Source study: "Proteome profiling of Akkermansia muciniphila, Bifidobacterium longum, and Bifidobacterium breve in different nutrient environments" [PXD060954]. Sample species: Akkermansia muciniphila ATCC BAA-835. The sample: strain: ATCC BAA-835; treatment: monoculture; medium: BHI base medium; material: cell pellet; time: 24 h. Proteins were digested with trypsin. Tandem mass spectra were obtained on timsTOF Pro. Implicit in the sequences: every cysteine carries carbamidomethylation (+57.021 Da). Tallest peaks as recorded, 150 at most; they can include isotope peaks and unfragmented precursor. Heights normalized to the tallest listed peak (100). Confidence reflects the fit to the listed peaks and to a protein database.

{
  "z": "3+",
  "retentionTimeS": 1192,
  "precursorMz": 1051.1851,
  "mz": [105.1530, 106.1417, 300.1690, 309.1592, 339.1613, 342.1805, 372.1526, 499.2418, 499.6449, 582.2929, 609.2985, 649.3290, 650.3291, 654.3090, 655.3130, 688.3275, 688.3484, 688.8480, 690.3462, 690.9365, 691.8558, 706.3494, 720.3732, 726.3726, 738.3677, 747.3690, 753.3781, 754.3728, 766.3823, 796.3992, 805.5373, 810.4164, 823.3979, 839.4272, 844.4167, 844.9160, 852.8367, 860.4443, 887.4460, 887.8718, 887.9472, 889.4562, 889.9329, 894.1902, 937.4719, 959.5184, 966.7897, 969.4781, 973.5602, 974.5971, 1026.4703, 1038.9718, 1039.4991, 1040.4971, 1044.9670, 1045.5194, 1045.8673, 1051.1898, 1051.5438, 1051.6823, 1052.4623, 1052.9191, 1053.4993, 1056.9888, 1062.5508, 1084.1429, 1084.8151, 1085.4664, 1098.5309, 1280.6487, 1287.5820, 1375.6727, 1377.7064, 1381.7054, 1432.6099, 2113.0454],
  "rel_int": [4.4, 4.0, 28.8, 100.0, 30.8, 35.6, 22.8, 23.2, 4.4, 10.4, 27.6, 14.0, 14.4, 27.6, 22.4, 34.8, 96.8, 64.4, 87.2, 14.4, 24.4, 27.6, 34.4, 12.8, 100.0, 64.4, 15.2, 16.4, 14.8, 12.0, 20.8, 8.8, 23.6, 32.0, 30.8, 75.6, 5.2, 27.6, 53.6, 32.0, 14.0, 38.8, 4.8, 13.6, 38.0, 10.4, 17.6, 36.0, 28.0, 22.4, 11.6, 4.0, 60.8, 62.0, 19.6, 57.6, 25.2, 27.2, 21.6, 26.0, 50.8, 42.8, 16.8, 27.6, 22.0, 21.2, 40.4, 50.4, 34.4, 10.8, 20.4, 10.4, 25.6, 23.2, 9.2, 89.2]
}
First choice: EEAPVQVNTAPAATPASAAPSMTVIDN[+0.9840]GITAR, 0.80
Fragment annotation: b(6) at 654.3090; b(6) M+1 at 655.3130; y(13)++ at 688.3484; y(13)++ M+1 at 688.8480; y(7) at 747.3690; b(7) at 753.3781; y(8) at 860.4443; y(19)++ at 937.4719; y(9) at 959.5184; b(10) at 1039.4991; b(10) M+1 at 1040.4971; precursor-NH3+++ at 1045.5194; precursor+++ at 1051.1898; y(13) at 1375.6727; y(22) at 2113.0454